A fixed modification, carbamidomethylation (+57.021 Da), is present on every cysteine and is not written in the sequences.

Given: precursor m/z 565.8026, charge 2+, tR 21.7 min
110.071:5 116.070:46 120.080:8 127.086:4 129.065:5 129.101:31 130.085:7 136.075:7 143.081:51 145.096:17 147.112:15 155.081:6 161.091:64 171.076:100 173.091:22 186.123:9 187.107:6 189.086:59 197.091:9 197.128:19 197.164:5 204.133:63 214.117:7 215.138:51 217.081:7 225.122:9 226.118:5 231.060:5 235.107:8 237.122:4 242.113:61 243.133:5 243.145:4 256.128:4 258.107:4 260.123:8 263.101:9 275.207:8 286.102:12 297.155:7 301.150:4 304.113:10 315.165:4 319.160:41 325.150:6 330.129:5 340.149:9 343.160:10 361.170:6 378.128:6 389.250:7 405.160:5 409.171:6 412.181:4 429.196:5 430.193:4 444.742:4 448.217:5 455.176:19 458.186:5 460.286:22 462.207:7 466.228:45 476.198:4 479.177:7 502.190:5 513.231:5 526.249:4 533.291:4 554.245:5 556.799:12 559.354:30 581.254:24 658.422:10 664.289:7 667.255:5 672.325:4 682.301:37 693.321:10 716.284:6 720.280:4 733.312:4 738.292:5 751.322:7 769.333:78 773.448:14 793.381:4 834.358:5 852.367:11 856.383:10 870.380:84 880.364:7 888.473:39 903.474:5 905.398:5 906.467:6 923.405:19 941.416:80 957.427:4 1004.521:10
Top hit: EIDDVVANKK 99%
Mods: none | Formula: C48H83N13O18 | Calculated monoisotopic mass: 1129.5979 Da | Explained intensity: 19% | Protein: histidine kinase (Fjoh_3202, A5FEZ5) | Position in protein: 201-210 | Taxon: Flavobacterium johnsoniae | Order not fixed by the main ion series: E1-I2
Fragment matches: 129.10 (y1-H2O); 130.09 (y1-NH3); 147.11 (y1); 215.14 (a2); 225.12 (b2-H2O); 243.13 (b2); 275.21 (y2); 340.15 (b3-H2O); 389.25 (y3); 444.74 (y8²⁺); 455.18 (b4-H2O); 460.29 (y4); 554.25 (b5-H2O); 556.80 (precursor-H2O²⁺); 559.35 (y5); 658.42 (y6); 773.45 (y7); 888.47 (y8)
Apparently also in the isolation window: SSTYCTDVAK (2+), giving 533.29 (y5); 693.32 (y6); 856.38 (y7); 957.43 (y8)

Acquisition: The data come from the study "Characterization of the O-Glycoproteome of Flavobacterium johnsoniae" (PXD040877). The sample originates from Flavobacterium johnsoniae UW101. Digested with trypsin. Instrument for these spectra: Orbitrap Fusion Lumos.